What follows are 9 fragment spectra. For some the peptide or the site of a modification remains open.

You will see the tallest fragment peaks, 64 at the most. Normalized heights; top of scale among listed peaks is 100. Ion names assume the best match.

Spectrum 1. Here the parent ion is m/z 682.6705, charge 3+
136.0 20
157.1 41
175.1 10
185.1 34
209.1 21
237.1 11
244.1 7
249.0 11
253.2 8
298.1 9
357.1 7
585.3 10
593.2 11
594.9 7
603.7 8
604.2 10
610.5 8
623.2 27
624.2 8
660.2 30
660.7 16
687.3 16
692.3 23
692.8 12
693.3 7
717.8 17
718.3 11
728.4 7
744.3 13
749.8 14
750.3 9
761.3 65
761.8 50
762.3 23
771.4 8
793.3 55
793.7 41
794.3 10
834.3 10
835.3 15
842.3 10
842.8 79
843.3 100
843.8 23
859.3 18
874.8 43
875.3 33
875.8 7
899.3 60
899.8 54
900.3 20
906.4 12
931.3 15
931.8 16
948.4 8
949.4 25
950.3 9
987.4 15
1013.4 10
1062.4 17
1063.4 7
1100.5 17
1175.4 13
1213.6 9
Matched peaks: imm. Y at 136.0; a2 or y1-18 at 157.1; y1 at 175.1; b2 at 185.1; b3 at 298.1; y10^2 or b11-18^2 at 585.3; b12^2 at 623.2; y5 at 687.3; y12^2 at 692.3; y13^2 at 749.8; y14^2 at 793.3; b15^2 at 835.3; y7-17 at 842.3; y7 at 859.3; y15^2 at 874.8; y8-17 at 899.3; y16^2 at 931.8; y9 at 1013.4
Peptide candidates:
1. ALLYSDITRPGGN(+0.98)M(+15.99)YTTR: fairly confident
Chemical formula: C88H140N24O30S
Precursor error: +0.4 ppm
Protein match: Allophycocyanin, beta subunit (Tery_3649, Q10YG1)
Order not fixed by the main ion series: A1-L2, I7-R9, P10-G11, M14-Y15

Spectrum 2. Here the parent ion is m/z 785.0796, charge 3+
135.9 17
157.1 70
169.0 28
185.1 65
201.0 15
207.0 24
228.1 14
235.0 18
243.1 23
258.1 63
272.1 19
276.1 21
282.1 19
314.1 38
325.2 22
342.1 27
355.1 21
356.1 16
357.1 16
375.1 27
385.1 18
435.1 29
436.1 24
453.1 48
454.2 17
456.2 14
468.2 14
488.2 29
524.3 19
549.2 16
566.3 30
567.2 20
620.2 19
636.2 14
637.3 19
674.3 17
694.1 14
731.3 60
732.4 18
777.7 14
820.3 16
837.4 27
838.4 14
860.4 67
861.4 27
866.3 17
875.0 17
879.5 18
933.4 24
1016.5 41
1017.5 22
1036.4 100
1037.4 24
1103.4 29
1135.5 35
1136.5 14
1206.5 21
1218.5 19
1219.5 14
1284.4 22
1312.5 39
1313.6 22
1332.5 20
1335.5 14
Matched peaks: a2 at 157.1; b2 at 185.1; y2-18 at 258.1; y2 at 276.1; b3 at 314.1; y3-18 or a4 at 357.1; y3 at 375.1; b4 at 385.1; y4 at 488.2; y6 at 674.3; y7 at 731.3; y7+i at 732.4; b8-17 at 820.3; b8 at 837.4; b8+i at 838.4; y8 at 860.4; y8+i at 861.4; b18-18^2 at 875.0; b9-17 or b19^2 at 933.4; y10 at 1016.5; y10+i at 1017.5; y13 at 1332.5
Peptide candidates:
1. ALEAPLNQIAN(+0.98)NSGVEGSVIVEK: tentative
2. ALEAPLNQIANN(+0.98)SGVEGSVIVEK: doubtful
3. ALEAPLN(+0.98)QIANNSGVEGSVIVEK: doubtful
4. ALEAPLNQ(+0.98)IANNSGVEGSVIVEK: doubtful
Same sequence; the site is what is uncertain.
Protein match: Chaperonin GroEL 1 (groEL1, Q119S1)

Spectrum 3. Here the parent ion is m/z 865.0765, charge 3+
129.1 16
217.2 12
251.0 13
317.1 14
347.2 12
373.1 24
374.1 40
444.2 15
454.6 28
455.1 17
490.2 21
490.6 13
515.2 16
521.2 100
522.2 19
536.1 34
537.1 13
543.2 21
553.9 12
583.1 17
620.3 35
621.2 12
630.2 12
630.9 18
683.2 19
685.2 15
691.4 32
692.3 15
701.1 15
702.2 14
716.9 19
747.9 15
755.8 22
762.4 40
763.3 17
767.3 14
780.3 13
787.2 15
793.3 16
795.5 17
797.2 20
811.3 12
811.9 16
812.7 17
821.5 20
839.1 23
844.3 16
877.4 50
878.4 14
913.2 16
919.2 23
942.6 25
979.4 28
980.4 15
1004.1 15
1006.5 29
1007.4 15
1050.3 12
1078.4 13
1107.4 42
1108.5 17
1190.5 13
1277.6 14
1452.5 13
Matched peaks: y1-18 at 129.1; a2 at 251.0; y3 at 317.1; y4 at 374.1; b7^2 at 454.6; b8^2 at 490.2; y5 at 521.2; y5+i at 522.2; b4 at 536.1; b4+i at 537.1; b10^2 at 583.1; y6 at 620.3; y6+i at 621.2; y7 at 691.4; y7+i at 692.3; y8 at 762.4; b6 at 780.3; y9 at 877.4; y9+i at 878.4; b8 at 979.4; b8+i at 980.4; y10 at 1006.5; y10+i at 1007.4; b9 at 1078.4; y11 at 1107.4; y11+i at 1108.5
Peptide candidates:
1. N(+0.98)YKEPFQAVSSSM(+15.99)TEDAAVFGGLK: fairly confident
Chemical formula: C114H173N27O40S
Precursor error: +0.9 ppm
Protein match: Nitrogenase molybdenum-iron protein beta chain (nifK, O84930)
Order not fixed by the main ion series: N1-E4, P5-F6, S11-M13, G22-K24

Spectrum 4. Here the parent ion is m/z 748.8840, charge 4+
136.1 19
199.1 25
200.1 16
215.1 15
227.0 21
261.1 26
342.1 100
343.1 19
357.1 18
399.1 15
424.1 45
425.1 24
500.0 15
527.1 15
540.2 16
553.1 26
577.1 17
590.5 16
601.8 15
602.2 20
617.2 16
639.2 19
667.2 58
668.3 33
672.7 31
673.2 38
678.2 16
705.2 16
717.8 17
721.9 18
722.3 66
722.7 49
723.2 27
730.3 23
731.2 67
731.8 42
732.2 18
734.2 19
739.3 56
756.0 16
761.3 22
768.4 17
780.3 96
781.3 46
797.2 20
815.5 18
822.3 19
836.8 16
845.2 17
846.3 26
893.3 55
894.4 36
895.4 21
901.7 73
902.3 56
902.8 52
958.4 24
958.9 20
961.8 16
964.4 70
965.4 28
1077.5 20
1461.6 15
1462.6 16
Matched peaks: imm. Y at 136.1; y3 at 261.1; a4 at 399.1; y4 at 424.1; y5 at 553.1; b17^3 at 601.8; y6 at 667.2; y13^2 at 717.8; b14-18^2 at 722.3; b14^2 at 731.2; y7 at 780.3; y7+i at 781.3; y8 at 893.3; y8+i at 894.4; b17^2 at 901.7; b18^2 at 958.4; y9 at 964.4; y9+i at 965.4; y10 at 1077.5; b14 at 1461.6; b14+i at 1462.6
Peptide candidates:
1. LPN(+0.98)THLVMHGSSSVPEDLLAIINEYGGK: leaning

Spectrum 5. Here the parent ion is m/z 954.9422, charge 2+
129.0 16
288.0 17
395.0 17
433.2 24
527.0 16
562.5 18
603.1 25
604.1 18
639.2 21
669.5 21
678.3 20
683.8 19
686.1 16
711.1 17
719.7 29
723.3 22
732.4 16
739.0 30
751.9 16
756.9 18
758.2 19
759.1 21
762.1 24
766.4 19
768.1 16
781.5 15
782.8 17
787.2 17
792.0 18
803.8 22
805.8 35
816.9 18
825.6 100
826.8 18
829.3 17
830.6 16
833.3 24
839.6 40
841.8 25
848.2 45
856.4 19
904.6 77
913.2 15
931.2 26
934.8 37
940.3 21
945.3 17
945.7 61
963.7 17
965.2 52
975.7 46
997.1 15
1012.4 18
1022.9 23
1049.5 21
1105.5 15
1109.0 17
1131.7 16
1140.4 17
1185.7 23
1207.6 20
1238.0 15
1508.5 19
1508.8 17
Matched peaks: b3 at 288.0; y4 at 433.2; y6 at 603.1; b7-18 at 686.1; y7 at 732.4; y8 at 833.3; y18^2 at 904.6; b10-18 at 945.3; precursor-18^2 at 945.7; y15 at 1508.5
Peptide candidates:
1. TGEISSEGN(+0.98)SITEGIGNSR: fairly confident
Chemical formula: C75H125N23O35
Precursor error: -0.5 ppm
Protein match: cysteine synthase (Tery_4742, Q10VM5)
Order not fixed by the main ion series: G2-E3, S5-I11, G14-I15, G16-R19

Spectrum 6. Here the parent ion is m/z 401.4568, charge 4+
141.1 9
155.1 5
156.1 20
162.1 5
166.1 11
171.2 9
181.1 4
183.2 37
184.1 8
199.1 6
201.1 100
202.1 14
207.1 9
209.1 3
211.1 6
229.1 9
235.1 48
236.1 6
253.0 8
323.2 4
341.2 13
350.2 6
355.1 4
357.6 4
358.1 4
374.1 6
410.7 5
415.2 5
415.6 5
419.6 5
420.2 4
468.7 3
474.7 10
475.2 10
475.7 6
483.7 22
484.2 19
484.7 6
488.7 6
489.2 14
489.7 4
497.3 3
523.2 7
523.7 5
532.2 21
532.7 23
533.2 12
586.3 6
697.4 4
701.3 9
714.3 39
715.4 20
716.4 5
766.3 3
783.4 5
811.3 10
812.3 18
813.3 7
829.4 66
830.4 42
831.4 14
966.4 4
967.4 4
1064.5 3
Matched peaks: y3^2 at 171.2; a2 at 201.1; b2-18 at 211.1; b2 at 229.1; y3 at 341.2; y7^2 at 415.2; y8^2 at 483.7; y4 at 497.3; y9^2 at 532.7; y6-17 at 697.4; y6 at 714.3; y6+i at 715.4; y7-17 at 812.3; y7-17+i at 813.3; y7 at 829.4; y7+i at 830.4; y8 at 966.4
Peptide candidates:
1. DITPIPHN(+0.98)GC(+57.02)RPPK: tentative

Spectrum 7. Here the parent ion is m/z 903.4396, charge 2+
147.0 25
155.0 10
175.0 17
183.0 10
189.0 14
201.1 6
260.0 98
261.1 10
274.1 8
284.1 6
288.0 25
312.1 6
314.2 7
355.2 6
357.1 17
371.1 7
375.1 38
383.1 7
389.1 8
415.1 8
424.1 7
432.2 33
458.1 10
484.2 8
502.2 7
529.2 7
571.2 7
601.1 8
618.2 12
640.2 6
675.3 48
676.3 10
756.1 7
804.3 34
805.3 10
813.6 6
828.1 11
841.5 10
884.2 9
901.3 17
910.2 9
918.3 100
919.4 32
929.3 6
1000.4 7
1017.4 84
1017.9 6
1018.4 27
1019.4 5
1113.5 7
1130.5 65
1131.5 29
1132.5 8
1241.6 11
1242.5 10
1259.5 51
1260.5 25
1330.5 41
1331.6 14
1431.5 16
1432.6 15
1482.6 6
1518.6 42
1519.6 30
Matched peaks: a1 at 147.0; y1 at 175.0; a2 at 260.0; y2 at 274.1; b2 at 288.0; y3-18 or b3-18 at 357.1; y3 or b3 at 375.1; y4-17 at 415.1; y4 at 432.2; b4-18 at 458.1; b5-18 at 529.2; y6-17 at 601.1; y6 at 618.2; y7 at 675.3; y8 at 804.3; y8+i at 805.3; y9-17 at 901.3; y9 at 918.3; y9+i at 919.4; y10-17 at 1000.4; y10 at 1017.4; y11 at 1130.5; y12-18 at 1241.6; y12 at 1259.5; y12+i at 1260.5; y13 at 1330.5; y13+i at 1331.6; b14 at 1431.5; b14+i at 1432.6; y15 at 1518.6; y15+i at 1519.6
Peptide candidates:
1. C(+71.04)LSTAELVNEGGEGTVR: leaning

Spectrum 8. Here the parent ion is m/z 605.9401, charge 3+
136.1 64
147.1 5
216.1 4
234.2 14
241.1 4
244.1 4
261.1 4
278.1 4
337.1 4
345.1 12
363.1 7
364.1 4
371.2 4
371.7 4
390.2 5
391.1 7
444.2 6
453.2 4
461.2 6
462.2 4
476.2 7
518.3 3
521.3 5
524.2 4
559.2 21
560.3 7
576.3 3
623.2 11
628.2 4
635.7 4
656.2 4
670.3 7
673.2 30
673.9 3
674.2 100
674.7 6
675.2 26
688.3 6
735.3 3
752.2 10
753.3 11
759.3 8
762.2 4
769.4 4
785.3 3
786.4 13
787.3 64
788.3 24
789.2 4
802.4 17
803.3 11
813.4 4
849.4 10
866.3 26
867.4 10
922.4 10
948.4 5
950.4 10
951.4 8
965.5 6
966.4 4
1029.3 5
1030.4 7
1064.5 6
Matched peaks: imm. Y at 136.1; y1 at 147.1; y2-18 at 216.1; y2 at 234.2; b2-17 at 241.1; y3-18 at 345.1; y3 at 363.1; b4 at 444.2; y4 at 476.2; b5 at 559.2; b5+i at 560.3; y5 at 623.2; b6 at 674.2; y6-17 at 735.3; y6 at 752.2; b7 at 787.3; b7+i at 788.3; y7 at 866.3; y7+i at 867.4; a8 at 922.4; b8 at 950.4; b8+i at 951.4; y8 at 1029.3; b9 at 1064.5
Peptide candidates:
1. TREGN(+0.98)DLYNEM(+15.99)IESK: fairly confident
Chemical formula: C74H118N20O31S
Precursor error: -0.4 ppm
Protein match: ATP synthase subunit beta (atpD, Q10Z38)
Order not fixed by the main ion series: T1-G4

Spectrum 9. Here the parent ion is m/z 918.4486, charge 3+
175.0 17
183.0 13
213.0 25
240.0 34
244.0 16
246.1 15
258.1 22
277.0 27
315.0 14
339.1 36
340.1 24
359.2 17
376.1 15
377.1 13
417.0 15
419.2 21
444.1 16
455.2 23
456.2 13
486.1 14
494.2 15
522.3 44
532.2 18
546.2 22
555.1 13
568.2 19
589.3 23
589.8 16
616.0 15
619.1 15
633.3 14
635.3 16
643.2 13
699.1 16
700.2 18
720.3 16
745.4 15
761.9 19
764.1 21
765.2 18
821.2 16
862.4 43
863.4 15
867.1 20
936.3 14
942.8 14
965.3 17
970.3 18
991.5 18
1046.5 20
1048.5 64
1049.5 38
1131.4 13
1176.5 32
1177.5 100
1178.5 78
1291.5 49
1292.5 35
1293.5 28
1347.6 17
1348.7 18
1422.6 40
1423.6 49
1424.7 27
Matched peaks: y1 at 175.0; b2-18 at 240.0; y2 at 246.1; b2 at 258.1; b3-18 at 339.1; y3 at 359.2; b4-18 at 486.1; y4 at 522.3; b5 at 633.3; y5 at 635.3; b6 at 764.1; y7 at 862.4; y7+i at 863.4; y8 at 991.5; y9 at 1048.5; y9+i at 1049.5; y10 at 1176.5; y11 at 1291.5; y11+i at 1292.5; y12 at 1422.6
Peptide candidates:
1. EQVFEMPTGGAAIMN(+0.98)QGENLLYLAR: tentative
2. EQVFEMPTGGAAIMNQ(+0.98)GENLLYLAR: doubtful
3. EQVFEMPTGGAAIMNQGEN(+0.98)LLYLAR: doubtful
Same sequence; the site is what is uncertain.
Protein match: Photosystem I reaction center subunit II (Tery_3791, Q10Y37)

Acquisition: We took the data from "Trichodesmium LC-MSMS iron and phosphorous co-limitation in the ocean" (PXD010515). Species: Trichodesmium erythraeum IMS101. Experimental condition: strain: IMS101. Cleaved with trypsin. Measured on Orbitrap Fusion. Expect fragment mass errors of up to 0.5 m/z.